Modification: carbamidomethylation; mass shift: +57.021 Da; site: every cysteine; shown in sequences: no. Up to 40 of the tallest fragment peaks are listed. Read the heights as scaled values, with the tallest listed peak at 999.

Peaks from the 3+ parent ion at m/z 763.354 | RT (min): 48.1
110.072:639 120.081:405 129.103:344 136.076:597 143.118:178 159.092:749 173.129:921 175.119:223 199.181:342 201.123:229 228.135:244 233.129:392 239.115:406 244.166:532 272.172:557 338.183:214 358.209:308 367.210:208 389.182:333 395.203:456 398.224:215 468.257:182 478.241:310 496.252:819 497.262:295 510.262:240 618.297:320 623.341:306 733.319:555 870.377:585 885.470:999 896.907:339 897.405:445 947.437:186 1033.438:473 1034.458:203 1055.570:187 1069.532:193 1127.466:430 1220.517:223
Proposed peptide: SGIHTPLESFWYHDMENPK
Probability: 99%
Other possibilities: none in contention
Molecular formula: C104H146N26O31S
Explained intensity: 57%
Backbone bonds with an ion: 9 of 18
Protein: Biotinidase (BTD, P43251)
Position in protein: 311-329
Neutral mass: 2287.040 Da
Ions assigned: 110.072 = immonium H, 120.081 = immonium F, 129.103 = y1-H2O, 136.076 = immonium Y, 159.092 = immonium W, 239.115 = internal HT, 244.166 = y2, 358.209 = y3, 367.210 = a4, 395.203 = b4, 468.257 = a5, 478.241 = b5-H2O, 496.252 = b5, 618.297 = y5, 733.319 = y6, 870.377 = y7, 896.907 = y14++, 897.405 = y14++ M+1, 947.437 = y15++, 1033.438 = y8, 1069.532 = b10

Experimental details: Biological source: Homo sapiens. Spectra were acquired by HCD fragmentation.